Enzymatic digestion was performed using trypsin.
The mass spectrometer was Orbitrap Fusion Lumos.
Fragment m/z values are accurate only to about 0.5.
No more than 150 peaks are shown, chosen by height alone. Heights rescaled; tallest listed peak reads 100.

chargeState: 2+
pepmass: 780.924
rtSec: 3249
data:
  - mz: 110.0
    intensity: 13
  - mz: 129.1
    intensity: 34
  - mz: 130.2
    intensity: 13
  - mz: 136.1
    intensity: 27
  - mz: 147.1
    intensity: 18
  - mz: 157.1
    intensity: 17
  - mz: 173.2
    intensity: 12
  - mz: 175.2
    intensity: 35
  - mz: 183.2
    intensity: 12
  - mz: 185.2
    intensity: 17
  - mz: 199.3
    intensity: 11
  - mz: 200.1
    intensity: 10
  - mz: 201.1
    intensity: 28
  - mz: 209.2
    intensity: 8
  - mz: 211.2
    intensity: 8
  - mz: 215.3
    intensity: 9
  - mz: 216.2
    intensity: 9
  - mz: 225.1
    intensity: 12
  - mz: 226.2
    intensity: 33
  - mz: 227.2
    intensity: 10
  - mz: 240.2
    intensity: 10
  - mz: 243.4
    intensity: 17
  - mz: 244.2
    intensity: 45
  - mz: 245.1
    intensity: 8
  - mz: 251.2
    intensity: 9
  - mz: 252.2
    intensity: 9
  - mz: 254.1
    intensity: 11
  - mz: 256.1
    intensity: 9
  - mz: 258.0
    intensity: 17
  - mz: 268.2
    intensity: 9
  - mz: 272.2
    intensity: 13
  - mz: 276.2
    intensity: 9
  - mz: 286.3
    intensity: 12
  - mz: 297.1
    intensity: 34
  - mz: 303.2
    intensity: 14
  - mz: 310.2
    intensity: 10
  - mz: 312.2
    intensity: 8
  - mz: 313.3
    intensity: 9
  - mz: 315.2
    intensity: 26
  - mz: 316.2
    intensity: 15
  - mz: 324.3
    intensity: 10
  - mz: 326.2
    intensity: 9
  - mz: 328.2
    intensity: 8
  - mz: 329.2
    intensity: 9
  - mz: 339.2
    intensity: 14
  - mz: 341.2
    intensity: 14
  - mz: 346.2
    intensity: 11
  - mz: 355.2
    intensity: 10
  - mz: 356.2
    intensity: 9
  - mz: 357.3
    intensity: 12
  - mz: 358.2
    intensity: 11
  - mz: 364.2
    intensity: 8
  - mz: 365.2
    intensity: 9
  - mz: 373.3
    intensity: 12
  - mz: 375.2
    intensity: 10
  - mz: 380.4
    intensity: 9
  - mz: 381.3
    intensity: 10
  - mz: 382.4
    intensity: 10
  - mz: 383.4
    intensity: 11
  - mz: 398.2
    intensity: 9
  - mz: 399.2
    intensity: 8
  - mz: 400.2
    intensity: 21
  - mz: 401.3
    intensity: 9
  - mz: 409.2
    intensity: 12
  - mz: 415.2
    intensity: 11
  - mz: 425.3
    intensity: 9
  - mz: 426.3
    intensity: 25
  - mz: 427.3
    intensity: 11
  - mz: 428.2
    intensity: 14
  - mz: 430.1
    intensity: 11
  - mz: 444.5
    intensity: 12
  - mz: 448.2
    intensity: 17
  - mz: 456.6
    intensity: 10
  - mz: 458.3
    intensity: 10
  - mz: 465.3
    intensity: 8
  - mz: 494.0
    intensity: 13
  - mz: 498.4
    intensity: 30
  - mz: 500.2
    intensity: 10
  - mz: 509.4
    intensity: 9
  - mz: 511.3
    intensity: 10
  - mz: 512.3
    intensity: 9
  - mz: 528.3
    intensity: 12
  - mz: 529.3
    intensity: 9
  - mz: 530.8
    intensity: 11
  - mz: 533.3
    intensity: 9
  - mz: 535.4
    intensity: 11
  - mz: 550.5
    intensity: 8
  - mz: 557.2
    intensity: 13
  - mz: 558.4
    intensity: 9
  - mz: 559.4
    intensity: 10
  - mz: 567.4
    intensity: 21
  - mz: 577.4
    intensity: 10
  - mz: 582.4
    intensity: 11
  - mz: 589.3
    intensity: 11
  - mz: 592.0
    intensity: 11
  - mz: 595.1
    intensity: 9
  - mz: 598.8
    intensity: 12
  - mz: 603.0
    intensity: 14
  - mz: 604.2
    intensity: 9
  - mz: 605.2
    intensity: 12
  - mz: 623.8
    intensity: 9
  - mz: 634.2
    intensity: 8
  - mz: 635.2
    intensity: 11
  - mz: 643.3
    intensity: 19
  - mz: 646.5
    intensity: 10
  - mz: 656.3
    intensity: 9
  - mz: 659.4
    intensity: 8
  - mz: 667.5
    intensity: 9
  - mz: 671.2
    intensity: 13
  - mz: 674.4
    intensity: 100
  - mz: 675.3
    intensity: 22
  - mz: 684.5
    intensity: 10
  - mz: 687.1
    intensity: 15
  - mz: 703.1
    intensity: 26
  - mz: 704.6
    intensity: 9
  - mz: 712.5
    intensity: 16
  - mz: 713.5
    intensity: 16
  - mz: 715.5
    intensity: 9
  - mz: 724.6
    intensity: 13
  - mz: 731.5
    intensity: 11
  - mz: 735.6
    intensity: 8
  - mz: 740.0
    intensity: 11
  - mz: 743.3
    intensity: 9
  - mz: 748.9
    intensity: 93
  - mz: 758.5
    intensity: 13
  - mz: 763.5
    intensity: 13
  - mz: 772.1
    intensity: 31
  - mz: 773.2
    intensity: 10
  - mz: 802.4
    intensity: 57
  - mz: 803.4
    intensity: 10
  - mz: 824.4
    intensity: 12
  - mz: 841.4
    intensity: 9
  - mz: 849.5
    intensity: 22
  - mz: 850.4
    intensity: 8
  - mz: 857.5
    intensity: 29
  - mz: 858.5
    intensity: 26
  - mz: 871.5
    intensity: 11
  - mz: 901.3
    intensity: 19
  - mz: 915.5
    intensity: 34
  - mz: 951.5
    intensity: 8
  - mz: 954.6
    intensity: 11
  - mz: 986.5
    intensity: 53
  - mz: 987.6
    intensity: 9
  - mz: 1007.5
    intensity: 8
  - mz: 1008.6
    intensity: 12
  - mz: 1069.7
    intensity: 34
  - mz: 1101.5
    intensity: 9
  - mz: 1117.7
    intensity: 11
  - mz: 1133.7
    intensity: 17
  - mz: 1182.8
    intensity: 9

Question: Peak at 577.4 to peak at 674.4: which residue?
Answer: gap=97.0; residue=proline (P); residue mass=97.1

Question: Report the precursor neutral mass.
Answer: M = (m/z − 1.00728) × 2 = 1559.833 Da.

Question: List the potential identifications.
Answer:
#1 GVSALM[+15.9949]ALKPETATR (99%)

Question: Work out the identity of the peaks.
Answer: y1 +R = 175.2; y2 +T = 276.2; y4 +TA = 448.2; y5 +E = 577.4; y6 +P = 674.4; y7 +K = 802.4; y8 +L = 915.5; y9 +A = 986.5; y10 +M[+15.9949] = 1133.7; b2 +GV = 157.1; b3 +S = 244.2; b4 +A = 315.2; b5 +L = 428.2; y6-18 = 656.3; b3-18 = 226.2; b4-18 = 297.1; a2 = 129.1; precursor-18(2+) = 772.1; y6 iso1 = 675.3; y7 iso1 = 803.4; y9 iso1 = 987.6

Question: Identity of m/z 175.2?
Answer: m/z 175.2 is due to y1, that is, the last residue (R), charge 1+.

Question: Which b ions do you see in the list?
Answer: b2, b3, b4 and b5.

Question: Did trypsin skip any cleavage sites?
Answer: Zero.

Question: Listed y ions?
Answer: y1, y2, y4, y5, y6, y7, y8, y9 and y10.